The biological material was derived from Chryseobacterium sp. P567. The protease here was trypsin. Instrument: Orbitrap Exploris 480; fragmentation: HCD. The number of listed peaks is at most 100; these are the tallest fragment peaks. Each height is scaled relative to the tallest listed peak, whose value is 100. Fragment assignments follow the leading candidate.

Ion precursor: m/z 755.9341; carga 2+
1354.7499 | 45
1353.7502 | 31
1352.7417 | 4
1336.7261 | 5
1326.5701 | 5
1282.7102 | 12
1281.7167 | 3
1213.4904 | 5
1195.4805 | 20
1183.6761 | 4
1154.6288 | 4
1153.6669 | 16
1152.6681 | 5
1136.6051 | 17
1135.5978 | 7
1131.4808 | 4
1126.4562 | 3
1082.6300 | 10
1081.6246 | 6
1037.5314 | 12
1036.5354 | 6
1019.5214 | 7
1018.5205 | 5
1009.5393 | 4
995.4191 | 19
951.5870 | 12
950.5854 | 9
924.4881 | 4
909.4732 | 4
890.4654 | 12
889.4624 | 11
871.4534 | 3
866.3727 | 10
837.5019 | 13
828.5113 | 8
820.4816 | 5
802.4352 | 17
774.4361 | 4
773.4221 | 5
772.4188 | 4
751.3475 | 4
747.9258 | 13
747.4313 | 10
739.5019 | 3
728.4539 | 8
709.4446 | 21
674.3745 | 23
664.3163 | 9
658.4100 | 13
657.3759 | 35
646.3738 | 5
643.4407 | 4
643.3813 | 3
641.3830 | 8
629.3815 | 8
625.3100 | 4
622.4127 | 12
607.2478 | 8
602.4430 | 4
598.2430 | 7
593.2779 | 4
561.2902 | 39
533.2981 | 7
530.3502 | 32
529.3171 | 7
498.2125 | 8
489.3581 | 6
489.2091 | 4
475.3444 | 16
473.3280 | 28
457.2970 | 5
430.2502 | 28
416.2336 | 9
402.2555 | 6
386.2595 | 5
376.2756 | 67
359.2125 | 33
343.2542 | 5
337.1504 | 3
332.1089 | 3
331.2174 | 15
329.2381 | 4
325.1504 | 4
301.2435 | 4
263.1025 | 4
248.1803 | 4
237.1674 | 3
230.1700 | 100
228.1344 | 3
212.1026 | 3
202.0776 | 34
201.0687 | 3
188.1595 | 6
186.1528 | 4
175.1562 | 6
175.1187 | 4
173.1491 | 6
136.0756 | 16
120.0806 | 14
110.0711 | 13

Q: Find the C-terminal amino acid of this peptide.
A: Residue: lysine (K).

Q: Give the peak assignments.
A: 376.2756 y1 +K(tmt) | 475.3444 y2 +V | 622.4127 y3 +F | 709.4446 y4 +S | 837.5019 y5 +Q | 950.5854 y6 +L | 1081.6246 y7 +M | 1152.6681 y8 +A | 359.2125 b1 +(tmt)-E | 430.2502 b2 +A | 561.2902 b3 +M | 674.3745 b4 +L | 802.4352 b5 +Q | 889.4624 b6 +S | 1036.5354 b7 +F | 1135.5978 b8 +V | 820.4816 y5-17 | 871.4534 b6-18 | 1018.5205 b7-18 | 331.2174 a1 | 402.2555 a2 | 533.2981 a3 | 774.4361 a5 | 747.4313 precursor-17^2 | 120.0806 immonium F | 230.1700 whole tag

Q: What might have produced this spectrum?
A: (tmt)-EAMLQSFVK(tmt)
Probability correct: 90%
Next best: nothing close

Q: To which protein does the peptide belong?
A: histidine kinase (EU348_08015, A0A411DLB2, Chryseobacterium indologenes), residues 537 to 545.

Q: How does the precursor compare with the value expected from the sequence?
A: Since the calculated m/z is 755.9388, the error works out to -6.2 ppm.

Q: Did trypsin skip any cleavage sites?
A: No missed sites.